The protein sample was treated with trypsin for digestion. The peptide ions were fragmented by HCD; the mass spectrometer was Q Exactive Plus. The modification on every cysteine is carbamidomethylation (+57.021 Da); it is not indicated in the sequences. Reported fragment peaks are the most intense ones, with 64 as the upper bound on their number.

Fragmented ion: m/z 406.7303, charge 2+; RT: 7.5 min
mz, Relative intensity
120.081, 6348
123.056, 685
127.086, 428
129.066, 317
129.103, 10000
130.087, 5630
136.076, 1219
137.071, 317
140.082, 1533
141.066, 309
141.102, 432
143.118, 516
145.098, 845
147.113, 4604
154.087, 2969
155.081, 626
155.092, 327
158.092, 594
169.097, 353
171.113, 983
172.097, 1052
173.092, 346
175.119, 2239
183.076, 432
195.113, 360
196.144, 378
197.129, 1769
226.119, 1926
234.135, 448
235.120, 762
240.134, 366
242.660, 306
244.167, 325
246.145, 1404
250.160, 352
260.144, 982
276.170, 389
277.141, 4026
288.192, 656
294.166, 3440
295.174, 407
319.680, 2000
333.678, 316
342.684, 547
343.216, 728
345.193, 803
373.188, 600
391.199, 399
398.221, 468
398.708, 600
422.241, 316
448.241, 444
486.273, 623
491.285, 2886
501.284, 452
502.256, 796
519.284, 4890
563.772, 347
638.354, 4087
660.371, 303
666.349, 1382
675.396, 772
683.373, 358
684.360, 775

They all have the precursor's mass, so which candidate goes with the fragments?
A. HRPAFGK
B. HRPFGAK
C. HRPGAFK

Select C (HRPGAFK). Counting the matched b and y ions gives 7 for A, 7 for B and 9 for C.

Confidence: almost certain
Peak identities:
120.081 imm(F)
129.103 y1-H2O
130.087 y1-NH3
147.113 y1
226.119 int. PGA
260.144 b5(2+)
276.170 y2-H2O
277.141 b2-NH3
294.166 b2
333.678 b6(2+)
373.188 int. PGAF
398.221 prec-NH3(2+)
422.241 y4
448.241 b4
491.285 a5
502.256 b5-NH3
519.284 b5
638.354 a6
666.349 b6
675.396 y6